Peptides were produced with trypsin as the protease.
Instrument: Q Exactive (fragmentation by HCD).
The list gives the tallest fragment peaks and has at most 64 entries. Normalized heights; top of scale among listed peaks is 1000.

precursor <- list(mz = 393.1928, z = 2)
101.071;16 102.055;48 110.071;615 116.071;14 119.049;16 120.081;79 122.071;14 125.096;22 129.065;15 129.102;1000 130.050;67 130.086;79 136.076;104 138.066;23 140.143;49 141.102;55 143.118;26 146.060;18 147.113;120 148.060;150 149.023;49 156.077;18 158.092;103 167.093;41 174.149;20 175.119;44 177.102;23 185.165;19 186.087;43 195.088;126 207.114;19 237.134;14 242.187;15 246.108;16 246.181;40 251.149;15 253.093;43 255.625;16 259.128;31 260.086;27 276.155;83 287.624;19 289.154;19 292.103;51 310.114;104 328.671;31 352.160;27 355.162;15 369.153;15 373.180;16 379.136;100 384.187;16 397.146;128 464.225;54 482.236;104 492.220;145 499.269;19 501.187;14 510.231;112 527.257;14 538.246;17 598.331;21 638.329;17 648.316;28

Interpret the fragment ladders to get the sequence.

The neutral mass calculated from the precursor m/z 393.1928 and charge 2+ is 784.371 Da.

y series, read from the C-terminus, starting from water plus a proton (19.018):
y1 148.060: +129.042 = E
y2 276.155: +128.095 = K
y ion 648.316: +372.161 = a mass that would fit W + W
From the last y ion up to MH+: 137.06 = H

b-ion ladder, read starting at the N-terminus, from a single proton (1.007):
b2 195.088: +194.081 = a mass that would fit G + H
b3 310.114: +115.026 = D
b4 397.146: +87.032 = S
b5 510.231: +113.085 = L/I
b6 638.329: +128.098 = K
Last b ion to MH+ minus water: 129.04 = E

The complement of y 648.316 lies 57.02 from b 195.088: G

The peptide comes out as HGDSLKE, calculated mass 784.372 Da. The masses do not tell L from I, so that choice is not read from the ladders.

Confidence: 0.99
Labelled peaks:
ion	m/z
E immonium	102.06
H immonium	110.07
y1-18	130.05
y1	148.06
a2	167.09
b2	195.09
internal LK	242.19
y2-17	259.13
internal GDS	260.09
y2	276.16
b3-18	292.10
b3	310.11
a4	369.15
b4-18	379.14
prec-18(2+)	384.19
b4	397.15
a5	482.24
b5-18	492.22
b5	510.23
b6	638.33
y6	648.32